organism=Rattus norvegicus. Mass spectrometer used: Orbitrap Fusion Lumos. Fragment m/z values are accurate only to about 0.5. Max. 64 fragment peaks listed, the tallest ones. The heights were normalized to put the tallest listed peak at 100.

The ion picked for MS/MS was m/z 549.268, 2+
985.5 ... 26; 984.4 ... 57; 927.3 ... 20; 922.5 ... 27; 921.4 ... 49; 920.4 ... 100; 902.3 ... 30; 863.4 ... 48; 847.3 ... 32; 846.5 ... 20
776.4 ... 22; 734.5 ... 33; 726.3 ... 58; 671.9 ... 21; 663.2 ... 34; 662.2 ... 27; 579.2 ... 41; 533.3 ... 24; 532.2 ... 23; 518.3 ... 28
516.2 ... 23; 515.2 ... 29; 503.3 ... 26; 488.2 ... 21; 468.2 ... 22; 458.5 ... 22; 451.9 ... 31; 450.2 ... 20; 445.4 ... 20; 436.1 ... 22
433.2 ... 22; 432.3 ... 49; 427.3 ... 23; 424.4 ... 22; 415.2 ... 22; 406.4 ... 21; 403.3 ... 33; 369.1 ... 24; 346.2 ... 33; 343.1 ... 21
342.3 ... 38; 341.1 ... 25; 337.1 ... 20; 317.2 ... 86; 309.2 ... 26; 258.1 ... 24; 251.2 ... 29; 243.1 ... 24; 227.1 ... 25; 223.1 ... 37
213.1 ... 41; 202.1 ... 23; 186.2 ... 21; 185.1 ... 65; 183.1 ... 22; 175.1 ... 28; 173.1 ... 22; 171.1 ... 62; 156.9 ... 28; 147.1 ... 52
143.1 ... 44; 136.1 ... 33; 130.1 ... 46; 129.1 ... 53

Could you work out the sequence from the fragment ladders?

The precursor has m/z 549.268 and charge 2+, which gives a neutral mass of 1096.521 Da.

y series, C-terminal residue first, counted from water plus a proton (19.018):
y1 147.1: +128.1 = K/Q
y3 317.2: +170.1 = a gap consistent with A + V, or G + L/I
y4 432.3: +115.1 = D
y5 579.2: +146.9 = a mass that would fit F, or M(+15.99)
y6 726.3: +147.1 = F
y8 927.3: +201.0 = a gap consistent with N + S
y9 984.4: +57.1 = G
Gap from the last y ion to MH+: 113.1 = L/I

Take a proton (1.007) as the start and read the b series from the N-terminus:
b2 171.1: +170.1 = a gap consistent with A + V, or G + L/I
b3 258.1: +87.0 = S

From b 258.1, y 726.3 and the neutral mass: 114.1 = N

Reading, N- to C-terminus: LGSNF[146.9]D[170.1](K/Q) (unresolved stretches are given as masses). Read L as L or I.

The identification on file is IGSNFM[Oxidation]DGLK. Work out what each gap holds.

M[Oxidation] accounts for the 146.9 gap (calc. 147.035).
GL accounts for the 170.1 gap (calc. 170.106).
Its calculated mass is 1096.522 Da, and the precursor gives 1096.521.

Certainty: 99%
Annotation:
y(1)-H2O: 129.1
a(2): 143.1
y(1): 147.1
b(2): 171.1
y(2)-NH3: 243.1
b(3): 258.1
y(3): 317.2
y(4)-NH3: 415.2
y(4): 432.3
y(5): 579.2
y(6): 726.3
y(8): 927.3
y(9): 984.4
y(9) isotope: 985.5